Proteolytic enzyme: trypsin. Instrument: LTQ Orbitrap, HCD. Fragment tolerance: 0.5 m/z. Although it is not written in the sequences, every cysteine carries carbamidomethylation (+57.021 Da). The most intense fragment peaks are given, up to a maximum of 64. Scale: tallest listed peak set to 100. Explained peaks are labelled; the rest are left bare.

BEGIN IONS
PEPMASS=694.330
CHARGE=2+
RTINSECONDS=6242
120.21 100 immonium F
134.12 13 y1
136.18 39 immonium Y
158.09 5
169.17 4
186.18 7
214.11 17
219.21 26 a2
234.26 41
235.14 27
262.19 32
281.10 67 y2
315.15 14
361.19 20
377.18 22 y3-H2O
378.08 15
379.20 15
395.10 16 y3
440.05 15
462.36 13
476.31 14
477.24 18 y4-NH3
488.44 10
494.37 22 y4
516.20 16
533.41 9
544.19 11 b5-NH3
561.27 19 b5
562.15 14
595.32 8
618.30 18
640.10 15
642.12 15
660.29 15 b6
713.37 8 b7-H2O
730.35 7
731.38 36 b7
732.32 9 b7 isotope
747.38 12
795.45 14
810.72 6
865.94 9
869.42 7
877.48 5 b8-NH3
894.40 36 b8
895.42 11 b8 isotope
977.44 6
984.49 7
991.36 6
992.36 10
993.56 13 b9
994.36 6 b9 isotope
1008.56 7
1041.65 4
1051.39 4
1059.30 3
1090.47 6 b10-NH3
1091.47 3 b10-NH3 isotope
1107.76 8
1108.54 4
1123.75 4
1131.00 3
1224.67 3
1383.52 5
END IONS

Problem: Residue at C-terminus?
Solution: It is aspartate (D).

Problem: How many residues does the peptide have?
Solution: 12 residues.

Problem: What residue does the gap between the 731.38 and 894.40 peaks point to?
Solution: Subtraction gives 163.02, which matches the residue mass of tyrosine (Y) (163.06).

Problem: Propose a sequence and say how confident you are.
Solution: VFGQEVAYVNFD - almost certain, 99%

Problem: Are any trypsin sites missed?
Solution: None.

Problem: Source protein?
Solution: Vitellogenin 6 precursor (vtg6, A0A8M1NG90), residues 744 to 755; number of other genes with the same peptide: 5.

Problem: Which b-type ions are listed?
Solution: b5, b6, b7, b8 and b9.